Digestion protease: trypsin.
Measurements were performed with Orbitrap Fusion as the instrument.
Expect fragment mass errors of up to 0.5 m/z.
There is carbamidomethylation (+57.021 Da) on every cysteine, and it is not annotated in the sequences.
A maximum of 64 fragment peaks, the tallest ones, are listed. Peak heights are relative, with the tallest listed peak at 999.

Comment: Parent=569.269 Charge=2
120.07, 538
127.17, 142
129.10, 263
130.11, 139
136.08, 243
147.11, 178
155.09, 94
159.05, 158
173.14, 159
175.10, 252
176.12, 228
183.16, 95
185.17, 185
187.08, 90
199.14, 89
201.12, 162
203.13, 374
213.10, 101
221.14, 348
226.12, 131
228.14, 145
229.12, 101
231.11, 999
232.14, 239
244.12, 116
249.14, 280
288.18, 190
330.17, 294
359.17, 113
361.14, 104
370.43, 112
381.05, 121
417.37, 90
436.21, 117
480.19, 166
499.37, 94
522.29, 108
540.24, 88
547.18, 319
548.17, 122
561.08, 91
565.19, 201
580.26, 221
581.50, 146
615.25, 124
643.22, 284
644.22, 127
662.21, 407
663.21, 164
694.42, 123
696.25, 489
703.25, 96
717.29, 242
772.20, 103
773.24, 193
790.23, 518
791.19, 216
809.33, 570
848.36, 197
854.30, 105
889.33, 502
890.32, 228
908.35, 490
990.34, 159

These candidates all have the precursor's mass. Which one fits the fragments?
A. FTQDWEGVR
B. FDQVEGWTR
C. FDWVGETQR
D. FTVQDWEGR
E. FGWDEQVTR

FTVQDWEGR, labeled D. Matches (b and y ions) = 6 for A, 2 for B, 3 for C, 9 for D and 2 for E.

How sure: 0.99
Identified fragments:
- W immonium, 159.05
- y1, 175.10
- a2, 221.14
- b2-H2O, 231.11
- b2, 249.14
- b3-H2O, 330.17
- y3, 361.14
- y4, 547.18
- y4+i, 548.17
- y5, 662.21
- y5+i, 663.21
- y6-NH3, 773.24
- y6, 790.23
- y6+i, 791.19
- y7, 889.33
- y7+i, 890.32
- y8, 990.34